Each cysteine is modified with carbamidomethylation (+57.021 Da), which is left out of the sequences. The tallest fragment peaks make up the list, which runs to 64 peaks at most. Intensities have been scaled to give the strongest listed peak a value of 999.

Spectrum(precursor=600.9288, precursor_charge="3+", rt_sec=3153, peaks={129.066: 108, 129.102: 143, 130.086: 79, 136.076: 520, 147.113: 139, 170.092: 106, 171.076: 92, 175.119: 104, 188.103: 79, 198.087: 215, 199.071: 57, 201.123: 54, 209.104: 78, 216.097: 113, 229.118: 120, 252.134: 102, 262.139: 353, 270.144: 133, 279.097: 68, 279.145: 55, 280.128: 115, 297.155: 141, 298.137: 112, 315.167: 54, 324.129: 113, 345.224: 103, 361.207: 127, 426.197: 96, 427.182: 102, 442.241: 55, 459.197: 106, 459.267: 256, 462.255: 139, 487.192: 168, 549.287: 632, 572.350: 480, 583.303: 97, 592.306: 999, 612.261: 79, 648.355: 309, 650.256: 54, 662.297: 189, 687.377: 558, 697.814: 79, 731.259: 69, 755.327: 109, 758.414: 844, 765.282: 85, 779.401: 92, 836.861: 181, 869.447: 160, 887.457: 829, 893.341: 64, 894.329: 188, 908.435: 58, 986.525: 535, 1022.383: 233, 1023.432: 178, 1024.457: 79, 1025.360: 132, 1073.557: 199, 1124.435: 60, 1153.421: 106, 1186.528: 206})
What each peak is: [(147.113, "y1"), (262.139, "y2"), (361.207, "y3"), (462.255, "y4"), (549.287, "y5"), (648.355, "y6"), (779.401, "y7"), (908.435, "y8"), (1186.528, "y10"), (662.297, "y11(2+)"), (697.814, "y12(2+)"), (755.327, "y13(2+)"), (836.861, "y14(2+)"), (129.066, "b2"), (893.341, "b8"), (1022.383, "b9"), (1153.421, "b10"), (129.102, "y1-H2O"), (130.086, "y1-NH3"), (324.129, "internal DAH"), (487.192, "internal YDAH"), (136.076, "Imm-Y")]
Top hit: GAYDAHYDEMVSTVDK
Chance of being right: 99%
Calculated monoisotopic mass: 1799.7672 Da; Precursor mass error: -1.5 ppm; Backbone bonds with an ion: 13 of 15; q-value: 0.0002; Organism: Segatella baroniae

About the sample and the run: The biological source of the sample is Segatella baroniae B14. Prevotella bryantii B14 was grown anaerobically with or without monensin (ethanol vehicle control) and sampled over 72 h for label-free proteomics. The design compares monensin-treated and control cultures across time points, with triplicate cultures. Conditions of this sample: strain: B14; material: cells; medium: M2-B. Proteins were proteolysed with trypsin. Note that the data were acquired on Q Exactive HF with HCD fragmentation.